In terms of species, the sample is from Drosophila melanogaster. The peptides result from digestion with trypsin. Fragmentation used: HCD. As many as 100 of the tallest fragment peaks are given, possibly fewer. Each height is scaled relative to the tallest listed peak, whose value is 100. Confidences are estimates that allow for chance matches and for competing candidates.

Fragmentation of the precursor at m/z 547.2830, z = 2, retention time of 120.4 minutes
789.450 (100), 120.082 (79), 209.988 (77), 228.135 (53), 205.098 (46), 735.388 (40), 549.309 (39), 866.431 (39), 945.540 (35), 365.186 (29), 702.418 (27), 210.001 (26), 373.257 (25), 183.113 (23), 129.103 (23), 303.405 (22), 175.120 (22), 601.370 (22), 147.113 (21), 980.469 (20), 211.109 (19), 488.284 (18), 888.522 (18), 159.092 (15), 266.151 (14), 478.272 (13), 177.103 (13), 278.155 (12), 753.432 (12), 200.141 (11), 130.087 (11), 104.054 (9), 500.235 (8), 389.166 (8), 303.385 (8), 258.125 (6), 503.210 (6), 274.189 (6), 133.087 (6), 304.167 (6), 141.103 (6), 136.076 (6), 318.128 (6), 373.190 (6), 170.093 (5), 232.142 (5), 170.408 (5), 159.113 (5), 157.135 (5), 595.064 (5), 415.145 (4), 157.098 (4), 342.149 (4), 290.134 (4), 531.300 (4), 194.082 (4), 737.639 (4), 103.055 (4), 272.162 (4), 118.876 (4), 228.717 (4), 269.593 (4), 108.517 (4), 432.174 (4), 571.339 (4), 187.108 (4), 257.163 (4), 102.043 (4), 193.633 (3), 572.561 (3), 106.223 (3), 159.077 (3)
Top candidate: LNMWALSMK
Posterior probability: 0.99
Runners-up: -
Theoretical neutral mass: 1092.5460 Da
Bond coverage: 8 of 8
Protein: Probable cytochrome P450 12a4, mitochondrial (Cyp12a4, Q9VE00)
Protein positions: 53-61
Taxon: Drosophila melanogaster
Neutral mass: 1092.551 Da
Order not shown by the fragments: none
Peak assignments: immonium M = 104.054, y1-H2O = 129.103, y1-NH3 = 130.087, y1 = 147.113, immonium W = 159.092, a2 = 200.141, b2-NH3 = 211.109, b2 = 228.135, y5-H2O++ = 266.151, int(ALS) = 272.162, y2 = 278.155, b3-NH3 = 342.149, y3 = 365.186, int(MWA) = 389.166, int(NMW) = 432.174, y4 = 478.272, int(NMWA) = 503.210, y5-H2O = 531.300, y5 = 549.309, y6 = 735.388, y7 = 866.431, y8 = 980.469